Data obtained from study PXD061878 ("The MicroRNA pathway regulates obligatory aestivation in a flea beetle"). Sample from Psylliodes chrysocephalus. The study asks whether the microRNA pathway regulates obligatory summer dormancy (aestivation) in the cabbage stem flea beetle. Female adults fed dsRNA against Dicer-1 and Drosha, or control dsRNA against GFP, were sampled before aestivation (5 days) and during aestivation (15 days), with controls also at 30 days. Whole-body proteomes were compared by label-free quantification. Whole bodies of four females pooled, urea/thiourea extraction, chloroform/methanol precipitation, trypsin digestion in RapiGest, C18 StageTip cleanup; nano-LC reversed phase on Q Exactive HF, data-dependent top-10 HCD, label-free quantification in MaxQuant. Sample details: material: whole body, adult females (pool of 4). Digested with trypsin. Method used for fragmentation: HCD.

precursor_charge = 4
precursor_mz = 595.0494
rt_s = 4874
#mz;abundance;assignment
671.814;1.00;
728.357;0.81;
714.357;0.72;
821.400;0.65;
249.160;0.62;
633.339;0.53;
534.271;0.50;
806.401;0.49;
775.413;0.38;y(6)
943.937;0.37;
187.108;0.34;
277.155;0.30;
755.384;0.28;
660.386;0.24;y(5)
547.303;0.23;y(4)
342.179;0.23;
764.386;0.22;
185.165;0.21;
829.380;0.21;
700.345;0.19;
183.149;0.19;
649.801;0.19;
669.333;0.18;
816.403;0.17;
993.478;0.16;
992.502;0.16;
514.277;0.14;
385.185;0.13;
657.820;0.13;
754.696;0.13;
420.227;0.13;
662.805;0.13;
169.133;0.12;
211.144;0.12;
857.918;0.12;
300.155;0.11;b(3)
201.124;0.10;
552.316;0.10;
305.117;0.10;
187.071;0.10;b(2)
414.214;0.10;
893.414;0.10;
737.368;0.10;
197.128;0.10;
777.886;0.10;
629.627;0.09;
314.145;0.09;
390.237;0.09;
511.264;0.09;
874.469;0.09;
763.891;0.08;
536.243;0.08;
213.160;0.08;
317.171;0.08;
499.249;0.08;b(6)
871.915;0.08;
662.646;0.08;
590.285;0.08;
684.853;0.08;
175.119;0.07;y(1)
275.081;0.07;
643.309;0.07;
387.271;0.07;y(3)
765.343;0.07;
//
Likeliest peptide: DAIAAGIFNDLGSGSNVDIC[Carbamidomethyl]VIR (prob. 90%)
Calculated mass: 2376.1744 Da; Error: -2.5 ppm; Matched intensity: 10%; From protein: Proteasome subunit beta (PSYICH_LOCUS5564, A0A9P0CUK0); Protein positions: 196-218; Protein's organism: Psylliodes chrysocephalus